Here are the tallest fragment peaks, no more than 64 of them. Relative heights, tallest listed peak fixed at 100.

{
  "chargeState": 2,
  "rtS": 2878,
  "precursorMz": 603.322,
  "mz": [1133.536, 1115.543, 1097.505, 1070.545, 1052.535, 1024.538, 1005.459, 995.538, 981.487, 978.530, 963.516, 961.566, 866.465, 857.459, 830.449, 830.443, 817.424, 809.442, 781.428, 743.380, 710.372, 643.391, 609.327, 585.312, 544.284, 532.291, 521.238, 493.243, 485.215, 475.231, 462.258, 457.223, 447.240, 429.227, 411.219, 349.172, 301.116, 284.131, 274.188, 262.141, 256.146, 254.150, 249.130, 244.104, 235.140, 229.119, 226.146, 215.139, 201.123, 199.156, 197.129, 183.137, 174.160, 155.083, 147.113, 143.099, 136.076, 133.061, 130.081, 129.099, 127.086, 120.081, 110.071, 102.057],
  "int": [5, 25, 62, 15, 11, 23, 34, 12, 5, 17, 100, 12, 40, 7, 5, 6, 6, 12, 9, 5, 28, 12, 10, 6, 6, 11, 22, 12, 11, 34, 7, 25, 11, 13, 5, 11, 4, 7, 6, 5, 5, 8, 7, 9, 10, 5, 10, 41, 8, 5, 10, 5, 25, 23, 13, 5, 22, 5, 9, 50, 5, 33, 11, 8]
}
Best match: ELPGVTFLSN[+0.9840]K
Est. probability: 0.99
Mods: deamidation on N10; Formula: C55H88N12O18; Monoisotopic mass: 1204.6340 Da; Matched intensity: 32%; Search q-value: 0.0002; Neutral mass: 1204.629 Da; Order not fixed by the main ion series: E1-L2
Peak annotations:
m/z 102.057: a1
m/z 120.081: immonium F
m/z 147.113: y1
m/z 215.139: a2
m/z 254.150: int PGV
m/z 262.141: y2
m/z 349.172: y3
m/z 462.258: y4
m/z 609.327: y5
m/z 710.372: y6
m/z 809.442: y7
m/z 866.465: y8
m/z 963.516: y9

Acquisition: Digestion of the proteins employed trypsin.